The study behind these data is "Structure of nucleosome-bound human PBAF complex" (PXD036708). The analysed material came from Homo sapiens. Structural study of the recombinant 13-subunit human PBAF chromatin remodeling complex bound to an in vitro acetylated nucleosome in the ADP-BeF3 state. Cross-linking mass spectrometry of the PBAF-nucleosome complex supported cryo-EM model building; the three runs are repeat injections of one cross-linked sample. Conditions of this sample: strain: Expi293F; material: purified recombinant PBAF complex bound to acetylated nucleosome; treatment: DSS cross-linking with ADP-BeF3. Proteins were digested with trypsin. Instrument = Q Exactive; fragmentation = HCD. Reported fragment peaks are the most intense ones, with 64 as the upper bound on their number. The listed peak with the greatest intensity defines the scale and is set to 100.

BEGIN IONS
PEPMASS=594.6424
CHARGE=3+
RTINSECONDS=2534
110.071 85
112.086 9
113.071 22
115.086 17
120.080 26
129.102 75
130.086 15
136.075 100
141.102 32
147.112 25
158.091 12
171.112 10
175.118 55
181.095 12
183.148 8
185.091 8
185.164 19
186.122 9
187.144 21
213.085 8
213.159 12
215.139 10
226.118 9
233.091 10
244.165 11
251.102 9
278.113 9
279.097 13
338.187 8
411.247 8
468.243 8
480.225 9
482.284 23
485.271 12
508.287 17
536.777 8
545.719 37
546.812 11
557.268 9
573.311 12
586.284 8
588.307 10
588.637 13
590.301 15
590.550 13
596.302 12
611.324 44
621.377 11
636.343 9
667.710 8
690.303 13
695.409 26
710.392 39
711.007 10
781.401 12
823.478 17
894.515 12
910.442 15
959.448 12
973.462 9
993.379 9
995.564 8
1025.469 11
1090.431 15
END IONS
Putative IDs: {"M[+15.9949]K[+57.0215]EEVPTALVEAHVR": "30%", "[+57.0215]-M[+15.9949]KEEVPTALVEAHVR": "25%", "M[+15.9949]KE[+57.0215]EVPTALVEAHVR": "10%", "M[+15.9949]KEE[+57.0215]VPTALVEAHVR": "10%", "another sequence or form": "25%"}
The peaks do not settle the modification site.
Fragment assignments (first sequence): Imm-H = 110.071 | Imm-R-NH3 = 112.086 | y(1)-NH3 = 158.091 | y(1) = 175.118 | y(3) = 411.247 | b(8)++ = 480.225 | y(4) = 482.284 | b(9)++ = 536.777 | y(10)++ = 546.812 | precursor-CH4SO+++ = 573.311 | precursor-H2O+++ = 588.637 | y(5) = 611.324 | b(5) = 690.303 | y(6) = 710.392 | y(7) = 823.478 | y(8) = 894.515 | b(8) = 959.448 | y(9) = 995.564